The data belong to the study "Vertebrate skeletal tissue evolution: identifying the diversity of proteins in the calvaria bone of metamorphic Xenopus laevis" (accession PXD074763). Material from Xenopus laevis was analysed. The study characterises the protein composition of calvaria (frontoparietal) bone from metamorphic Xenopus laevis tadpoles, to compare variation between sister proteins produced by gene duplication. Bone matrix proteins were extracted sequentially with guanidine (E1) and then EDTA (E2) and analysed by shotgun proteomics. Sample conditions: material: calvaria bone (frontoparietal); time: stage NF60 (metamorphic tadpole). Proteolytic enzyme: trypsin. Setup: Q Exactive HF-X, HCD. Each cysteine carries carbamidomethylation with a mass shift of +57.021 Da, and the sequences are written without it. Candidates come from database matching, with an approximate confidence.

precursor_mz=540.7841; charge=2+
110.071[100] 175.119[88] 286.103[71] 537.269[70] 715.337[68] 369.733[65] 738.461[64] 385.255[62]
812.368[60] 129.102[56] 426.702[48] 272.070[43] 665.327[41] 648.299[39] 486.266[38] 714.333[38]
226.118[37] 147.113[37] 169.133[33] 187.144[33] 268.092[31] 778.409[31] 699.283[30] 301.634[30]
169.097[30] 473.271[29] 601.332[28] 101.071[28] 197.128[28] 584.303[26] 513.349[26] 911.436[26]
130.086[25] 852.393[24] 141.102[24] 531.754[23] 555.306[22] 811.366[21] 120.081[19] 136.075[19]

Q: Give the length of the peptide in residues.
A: The peptide has 9 residues.

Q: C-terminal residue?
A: Arginine (R).

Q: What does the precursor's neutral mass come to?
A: 1079.554 Da, the result of (m/z minus 1.00728) times 2.

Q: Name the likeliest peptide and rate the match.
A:
#1 [-17.0265]-QCAPQKPLR	very high, 99%

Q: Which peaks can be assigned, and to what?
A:
Imm-Q 101.071
y1 175.119
b2 272.070
y6++ 369.733
y3 385.255
y4 513.349
y6 738.461

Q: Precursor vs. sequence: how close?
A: The m/z calculates to 540.7846, so the error is -0.9 ppm.

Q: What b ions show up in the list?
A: b2.